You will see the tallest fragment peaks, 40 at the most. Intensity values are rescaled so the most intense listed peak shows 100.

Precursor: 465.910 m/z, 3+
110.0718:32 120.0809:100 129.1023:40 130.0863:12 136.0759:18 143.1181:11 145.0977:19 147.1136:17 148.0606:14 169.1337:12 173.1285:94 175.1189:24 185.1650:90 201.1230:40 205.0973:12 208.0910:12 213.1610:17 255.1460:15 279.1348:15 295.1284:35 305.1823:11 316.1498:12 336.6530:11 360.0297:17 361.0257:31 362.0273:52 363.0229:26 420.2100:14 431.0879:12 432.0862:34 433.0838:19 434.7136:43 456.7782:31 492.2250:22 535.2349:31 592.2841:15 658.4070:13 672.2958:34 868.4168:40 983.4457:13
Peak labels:
147.11: y1
305.18: y3
420.21: y4
535.23: y5
672.30: y6
336.65: y6 2+
868.42: y8
434.71: y8 2+
983.45: y9
492.23: y9 2+
592.28: y11 2+
213.16: b2
129.10: y1-H2O
130.09: y1-NH3
201.12: y2-NH3
185.17: a2
316.15: SID internal
110.07: immonium H
Putative IDs:
#1 VISIDPVHN[+0.9840]DSAK [99%]
Modified residues: deamidation on N9 | Molecular formula: C60H98N16O22 | Cleavages seen: 8 of 12 | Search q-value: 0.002 | Precursor neutral mass: 1394.708 Da

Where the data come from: Peptides were generated by digestion with trypsin. Mass spectrometer Q Exactive, fragmentation HCD.